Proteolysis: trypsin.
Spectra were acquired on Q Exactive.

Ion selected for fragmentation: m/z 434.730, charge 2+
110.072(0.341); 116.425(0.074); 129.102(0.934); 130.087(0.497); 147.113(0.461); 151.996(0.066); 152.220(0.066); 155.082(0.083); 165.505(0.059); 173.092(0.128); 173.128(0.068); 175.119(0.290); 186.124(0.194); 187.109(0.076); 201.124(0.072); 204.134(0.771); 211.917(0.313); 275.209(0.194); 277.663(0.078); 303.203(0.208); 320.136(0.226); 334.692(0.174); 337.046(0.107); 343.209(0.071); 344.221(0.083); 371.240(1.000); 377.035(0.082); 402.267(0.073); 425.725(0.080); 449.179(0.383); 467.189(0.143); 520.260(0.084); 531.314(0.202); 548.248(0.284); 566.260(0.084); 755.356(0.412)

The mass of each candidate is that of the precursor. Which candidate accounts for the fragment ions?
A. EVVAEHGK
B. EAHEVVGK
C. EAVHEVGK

EAHEVVGK, choice B. Matched b and y ion counts: 2 for A, 8 for B and 5 for C.

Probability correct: 0.99
Labelled peaks: y1 (147.113); y2 (204.134); y3 (303.203); y4 (402.267); y5 (531.314); y6^2 (334.692); b4 (467.189); b5 (566.260); y1-H2O (129.102); y1-NH3 (130.087); y2-H2O (186.124); y2-NH3 (187.109); b3-H2O (320.136); b4-H2O (449.179); b5-H2O (548.248); a2 (173.092); parent-H2O^2 (425.725); imm. H (110.072)